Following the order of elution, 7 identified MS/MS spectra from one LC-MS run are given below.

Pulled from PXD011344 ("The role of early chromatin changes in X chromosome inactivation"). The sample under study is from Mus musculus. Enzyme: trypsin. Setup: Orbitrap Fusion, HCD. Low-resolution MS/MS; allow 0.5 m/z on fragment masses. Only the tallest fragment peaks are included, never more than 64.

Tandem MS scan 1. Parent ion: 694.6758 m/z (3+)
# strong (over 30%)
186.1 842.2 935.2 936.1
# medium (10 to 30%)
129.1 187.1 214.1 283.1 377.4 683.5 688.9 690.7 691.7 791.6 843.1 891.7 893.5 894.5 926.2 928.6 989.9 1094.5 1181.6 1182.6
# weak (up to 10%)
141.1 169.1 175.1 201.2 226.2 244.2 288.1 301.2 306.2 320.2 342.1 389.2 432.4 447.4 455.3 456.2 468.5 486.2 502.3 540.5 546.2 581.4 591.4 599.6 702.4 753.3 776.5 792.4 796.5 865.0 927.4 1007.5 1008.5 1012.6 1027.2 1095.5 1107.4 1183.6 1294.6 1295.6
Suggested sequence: NVSVTSEALSSNPSYNREK (secure)
Bond coverage: 12 of 18
From protein: Selenocysteine insertion sequence-binding protein 2 (Secisbp2, Q3U1C4)
Protein's organism: Mus musculus
Peak labels: 935.2 -> y17++ | 186.1 -> a2+ | 842.2 -> y15++ | 893.5 -> y7+ | 891.7 -> y16++ | 214.1 -> b2+ | 1181.6 -> y10+ | 688.9 -> prec-H2O+++ | 129.1 -> y1-H2O+ | 683.5 -> y12++ | 926.2 -> y17-H2O++ | 894.5 -> y7+ isotope | 283.1 -> b3-H2O+ | 791.6 -> y14++ | 1094.5 -> y9+ | 1182.6 -> y10+ isotope | 591.4 -> y10++ | 796.5 -> y6+ | 1007.5 -> y8+ | 546.2 -> y4+ | 447.4 -> y7++ | 1294.6 -> y11+ | 1095.5 -> y9+ isotope | 301.2 -> b3+ | 1295.6 -> y11+ isotope | 1008.5 -> y8+ isotope

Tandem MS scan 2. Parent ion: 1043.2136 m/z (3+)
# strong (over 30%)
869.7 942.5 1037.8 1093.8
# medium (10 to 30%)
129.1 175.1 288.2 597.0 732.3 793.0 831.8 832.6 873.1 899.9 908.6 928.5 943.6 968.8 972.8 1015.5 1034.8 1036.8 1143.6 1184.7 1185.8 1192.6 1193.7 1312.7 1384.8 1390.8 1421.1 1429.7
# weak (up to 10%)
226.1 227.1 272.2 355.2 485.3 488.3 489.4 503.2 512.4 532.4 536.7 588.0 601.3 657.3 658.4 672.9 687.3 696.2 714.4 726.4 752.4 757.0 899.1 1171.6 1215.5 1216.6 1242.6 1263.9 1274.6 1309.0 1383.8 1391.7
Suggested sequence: LRLEHEQASQPTPEKAQQNPMLLAELR (secure)
Bond coverage: 14 of 26
From protein: Dystrobrevin beta (Dtnb, O70585)
Protein's organism: Mus musculus
Peak labels: 869.7 -> y15++ | 942.5 -> y8+ | 1093.8 -> b19++ | 1036.8 -> b18++ | 972.8 -> b17++ | 943.6 -> y8+ isotope | 1192.6 -> b10+ | 968.8 -> y17++ | 908.6 -> b16++ | 288.2 -> y2+ | 899.9 -> b16-NH3++ or b16-H2O++ | 1184.7 -> y10+ | 1312.7 -> y11+ | 1429.7 -> y25++ | 1390.8 -> b12+ | 873.1 -> b15++ or y23+++ | 597.0 -> b10++ | 1185.8 -> y10+ isotope | 175.1 -> y1+ | 696.2 -> b12++ | 1383.8 -> y12+ | 1309.0 -> y23++ | 1391.7 -> b12+ isotope | 714.4 -> y6+ | 488.3 -> y4+ | 512.4 -> b4+ | 601.3 -> y5+ | 657.3 -> y11++

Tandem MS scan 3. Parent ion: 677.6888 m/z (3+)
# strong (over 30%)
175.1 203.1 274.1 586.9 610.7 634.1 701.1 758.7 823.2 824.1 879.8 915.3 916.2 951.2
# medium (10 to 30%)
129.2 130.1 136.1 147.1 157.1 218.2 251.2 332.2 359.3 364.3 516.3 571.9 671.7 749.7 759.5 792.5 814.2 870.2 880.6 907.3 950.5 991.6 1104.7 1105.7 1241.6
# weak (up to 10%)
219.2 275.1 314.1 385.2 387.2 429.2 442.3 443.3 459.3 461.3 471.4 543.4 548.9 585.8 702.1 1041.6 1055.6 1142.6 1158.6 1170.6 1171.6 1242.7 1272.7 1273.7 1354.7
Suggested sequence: MAALEDKNSLLREVENAK (secure)
Bond coverage: 12 of 17
From protein: Liprin-alpha 1 (Ppfia1, B8QI33)
Protein's organism: Mus musculus
Peak labels: 823.2 -> y14++ | 915.3 -> y16++ | 610.7 -> y16+++ | 879.8 -> y15++ | 758.7 -> y13++ | 274.1 -> b3+ | 634.1 -> y17+++ | 203.1 -> b2+ | 175.1 -> a2+ | 701.1 -> y12++ | 586.9 -> y15+++ | 516.3 -> b5+ | 130.1 -> y1-NH3+ | 950.5 -> y17++ | 129.2 -> y1-H2O+ | 147.1 -> y1+ | 907.3 -> b16++ | 332.2 -> y3+ | 218.2 -> y2+ | 359.3 -> a4+ | 461.3 -> y4+ | 387.2 -> b4+ | 314.1 -> y3-H2O+ | 1272.7 -> y11+ | 1158.6 -> y10+ | 1055.6 -> b10-H2O+ | 1273.7 -> y11+ isotope

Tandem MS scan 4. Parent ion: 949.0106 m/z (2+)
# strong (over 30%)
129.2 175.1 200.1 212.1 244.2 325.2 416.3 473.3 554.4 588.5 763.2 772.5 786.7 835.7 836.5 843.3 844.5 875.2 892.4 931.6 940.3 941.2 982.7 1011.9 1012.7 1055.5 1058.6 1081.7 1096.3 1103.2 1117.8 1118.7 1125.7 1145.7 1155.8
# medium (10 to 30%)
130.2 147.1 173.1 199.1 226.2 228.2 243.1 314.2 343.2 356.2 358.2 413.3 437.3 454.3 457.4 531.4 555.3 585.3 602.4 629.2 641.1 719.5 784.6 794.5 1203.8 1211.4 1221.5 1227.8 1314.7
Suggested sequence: NLKGGLQEVADQLDLQR (secure)
Bond coverage: 8 of 16
From protein: CCR4-NOT transcription complex subunit 8 (Cnot8, Q9D8X5)
Protein's organism: Mus musculus
Peak labels: 835.7 -> y15++ | 940.3 -> prec-H2O++ | 175.1 -> y1+ | 772.5 -> y6+ | 416.3 -> y3+ | 200.1 -> a2+ | 1125.7 -> b11+ | 228.2 -> b2+ | 1314.7 -> y11+ | 413.3 -> b4+ | 531.4 -> y4+ | 356.2 -> b3+

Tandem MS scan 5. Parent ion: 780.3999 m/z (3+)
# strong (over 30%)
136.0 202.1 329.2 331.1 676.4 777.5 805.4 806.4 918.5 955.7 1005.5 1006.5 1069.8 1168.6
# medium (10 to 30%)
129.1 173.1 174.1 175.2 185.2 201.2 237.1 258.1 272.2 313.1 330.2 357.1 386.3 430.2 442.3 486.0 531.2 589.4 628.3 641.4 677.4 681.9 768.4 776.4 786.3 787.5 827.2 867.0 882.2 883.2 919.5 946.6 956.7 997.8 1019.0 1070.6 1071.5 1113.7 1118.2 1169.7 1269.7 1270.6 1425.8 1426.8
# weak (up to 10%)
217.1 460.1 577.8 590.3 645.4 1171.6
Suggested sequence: NSEVEQVKGVTYSLESFLGPR (secure)
Bond coverage: 17 of 20
Peak labels: 1005.5 -> y9+ | 805.4 -> y7+ | 676.4 -> y6+ | 329.2 -> y3+ | 806.4 -> y7+ isotope | 202.1 -> b2+ | 918.5 -> y8+ | 136.0 -> imm. Y | 331.1 -> b3+ | 1006.5 -> y9+ isotope | 955.7 -> y17++ | 1069.8 -> y19++ | 777.5 -> y14++ | 1168.6 -> y10+ | 442.3 -> y4+ | 677.4 -> y6+ isotope | 1269.7 -> y11+ | 589.4 -> y5+ | 1070.6 -> b10+ | 1270.6 -> y11+ isotope | 946.6 -> y17-H2O++ | 174.1 -> a2+ | 919.5 -> y8+ isotope | 1169.7 -> y10+ isotope | 430.2 -> b4+ | 786.3 -> b7+ | 827.2 -> y15++ | 175.2 -> y1+ | 313.1 -> b3-H2O+ | 1071.5 -> b10+ isotope | 272.2 -> y2+ | 867.0 -> b16-H2O++ | 1425.8 -> y13+ | 531.2 -> a5+ | 1426.8 -> y13+ isotope | 185.2 -> b2-NH3+ | 882.2 -> y16-H2O++ | 590.3 -> y5+ isotope | 1171.6 -> b11+

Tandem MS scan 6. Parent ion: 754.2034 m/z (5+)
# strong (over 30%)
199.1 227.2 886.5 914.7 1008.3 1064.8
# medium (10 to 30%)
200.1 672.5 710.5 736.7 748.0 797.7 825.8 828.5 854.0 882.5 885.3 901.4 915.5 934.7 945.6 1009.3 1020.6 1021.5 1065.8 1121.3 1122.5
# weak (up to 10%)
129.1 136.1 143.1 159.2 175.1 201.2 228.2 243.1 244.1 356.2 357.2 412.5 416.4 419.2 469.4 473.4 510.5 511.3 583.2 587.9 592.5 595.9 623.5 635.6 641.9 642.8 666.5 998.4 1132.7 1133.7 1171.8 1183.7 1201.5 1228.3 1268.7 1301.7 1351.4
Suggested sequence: LLELLGHYQESGSVIIFVDKQEHADGLLKDLMR (probable)
Bond coverage: 12 of 32
From protein: Probable ATP-dependent RNA helicase DDX46 (Ddx46, Q569Z5)
Protein's organism: Mus musculus
Peak labels: 199.1 -> a2+ | 1008.3 -> y17++ | 227.2 -> b2+ | 1064.8 -> y18++ | 934.7 -> y16++ | 885.3 -> y15++ | 1121.3 -> y19++ | 748.0 -> y19+++ | 945.6 -> y8+ | 672.5 -> y17+++ | 136.1 -> imm. Y | 473.4 -> y8++ | 356.2 -> b3+ | 175.1 -> y1+ | 419.2 -> y3+ | 623.5 -> y16+++ | 1268.7 -> y11+ | 469.4 -> b4+

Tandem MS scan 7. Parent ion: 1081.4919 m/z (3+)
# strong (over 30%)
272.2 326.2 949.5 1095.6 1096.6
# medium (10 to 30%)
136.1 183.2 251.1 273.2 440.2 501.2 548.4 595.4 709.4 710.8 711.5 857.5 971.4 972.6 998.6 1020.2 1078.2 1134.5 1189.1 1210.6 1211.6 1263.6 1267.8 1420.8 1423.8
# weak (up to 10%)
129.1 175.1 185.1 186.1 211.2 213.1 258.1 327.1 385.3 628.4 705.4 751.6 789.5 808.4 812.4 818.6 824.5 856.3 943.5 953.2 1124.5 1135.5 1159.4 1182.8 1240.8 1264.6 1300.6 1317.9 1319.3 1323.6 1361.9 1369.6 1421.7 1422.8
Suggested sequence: HLWNGTFDYENCDINPLDPGECNPLIPR (secure)
Bond coverage: 17 of 27
From protein: Supervillin (Svil, Q8K4L3)
Protein's organism: Mus musculus
Peak labels: 1095.6 -> y10+ | 1096.6 -> y10+ isotope | 272.2 -> y2+ | 1210.6 -> y11+ | 548.4 -> y10++ | 1267.8 -> y22++ or b22++ | 1211.6 -> y11+ isotope | 971.4 -> b8+ | 1263.6 -> b10+ | 136.1 -> imm. Y | 595.4 -> y5+ | 709.4 -> y6+ | 1134.5 -> b9+ | 1420.8 -> y13+ | 251.1 -> b2+ | 972.6 -> b8+ isotope | 998.6 -> y9+ | 385.3 -> y3+ | 175.1 -> y1+ | 1421.7 -> y13+ isotope | 812.4 -> y7+ | 1135.5 -> b9+ isotope | 856.3 -> b7+ | 824.5 -> y15++ | 1264.6 -> b10+ isotope | 1323.6 -> y12+